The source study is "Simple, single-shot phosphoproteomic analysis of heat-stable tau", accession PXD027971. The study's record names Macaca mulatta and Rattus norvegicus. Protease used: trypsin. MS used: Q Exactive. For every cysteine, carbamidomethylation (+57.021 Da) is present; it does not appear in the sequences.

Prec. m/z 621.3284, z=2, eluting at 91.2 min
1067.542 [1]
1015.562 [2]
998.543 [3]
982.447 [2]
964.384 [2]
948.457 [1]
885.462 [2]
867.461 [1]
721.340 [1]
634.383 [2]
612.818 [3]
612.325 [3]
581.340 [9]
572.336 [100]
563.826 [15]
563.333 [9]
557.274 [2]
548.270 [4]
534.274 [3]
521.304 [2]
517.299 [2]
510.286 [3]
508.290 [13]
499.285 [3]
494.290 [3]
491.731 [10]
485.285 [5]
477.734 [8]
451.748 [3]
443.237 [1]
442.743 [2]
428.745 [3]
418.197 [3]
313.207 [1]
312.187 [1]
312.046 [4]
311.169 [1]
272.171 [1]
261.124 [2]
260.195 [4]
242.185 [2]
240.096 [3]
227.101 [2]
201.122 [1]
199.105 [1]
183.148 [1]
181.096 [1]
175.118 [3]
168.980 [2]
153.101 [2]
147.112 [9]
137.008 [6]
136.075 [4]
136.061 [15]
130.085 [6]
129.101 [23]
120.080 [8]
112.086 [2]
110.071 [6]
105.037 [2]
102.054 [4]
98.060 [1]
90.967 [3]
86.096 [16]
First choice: RRQS(+79.97)LGGFLK
Probability: 99%
Elemental formula: C51H89N18O16P; Protein match: Breast carcinoma-amplified sequence 1 homolog (Bcas1, Q3ZB98); Protein positions: 554-563; Precursor neutral mass: 1240.642 Da; Order taken from the database: Q3-S4
Annotation:
- 147.112: y1 +K
- 260.195: y2 +L
- 521.304: y5 +GGF
- 634.383: y6 +L
- 313.207: b2 +RR
- 721.340: b5 +QS(+79.97)L
- 418.197: b7^2 +GG
- 982.447: b8 +F
- 491.731: b8^2
- 548.270: b9^2 +L
- 129.101: y1-18
- 130.085: y1-17
- 242.185: y2-18
- 494.290: y9-98^2
- 534.274: y9-18^2
- 510.286: b4-98
- 312.187: b5-98^2
- 442.743: b8-98^2
- 499.285: b9-98^2
- 572.336: prec-98^2
- 612.325: prec-18^2
- 86.096: immonium L/I
- 112.086: immonium R-17
- 120.080: immonium F